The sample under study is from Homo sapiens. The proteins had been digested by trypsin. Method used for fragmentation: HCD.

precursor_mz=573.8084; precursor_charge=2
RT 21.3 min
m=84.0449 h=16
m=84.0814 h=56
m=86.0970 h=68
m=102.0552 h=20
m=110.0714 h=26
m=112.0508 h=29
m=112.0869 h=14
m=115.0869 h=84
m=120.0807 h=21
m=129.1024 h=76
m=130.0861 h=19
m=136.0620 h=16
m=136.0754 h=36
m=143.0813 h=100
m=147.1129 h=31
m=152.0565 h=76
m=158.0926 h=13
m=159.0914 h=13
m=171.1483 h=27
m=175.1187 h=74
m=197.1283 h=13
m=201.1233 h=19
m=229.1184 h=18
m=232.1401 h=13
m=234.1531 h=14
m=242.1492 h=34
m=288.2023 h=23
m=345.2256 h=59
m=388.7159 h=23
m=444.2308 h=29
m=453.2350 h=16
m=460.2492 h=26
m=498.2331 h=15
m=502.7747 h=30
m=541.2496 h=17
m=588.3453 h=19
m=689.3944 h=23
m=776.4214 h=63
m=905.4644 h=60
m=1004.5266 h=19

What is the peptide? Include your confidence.
[Carbamyl]-VVESTKDLGR [very strong]

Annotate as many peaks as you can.
84.0449 (imm E-18), 84.0814 (imm K-17), 86.0970 (imm L/I), 102.0552 (imm E), 112.0869 (imm R-17), 115.0869 (a1), 143.0813 (b1), 158.0926 (y1-17), 175.1187 (y1), 201.1233 (internal VE-28), 229.1184 (internal VE), 232.1401 (y2), 242.1492 (b2), 345.2256 (y3), 388.7159 (y7(2+)), 444.2308 (y8-18(2+)), 453.2350 (y8(2+)), 460.2492 (y4), 502.7747 (y9(2+)), 588.3453 (y5), 689.3944 (y6), 776.4214 (y7), 905.4644 (y8), 1004.5266 (y9)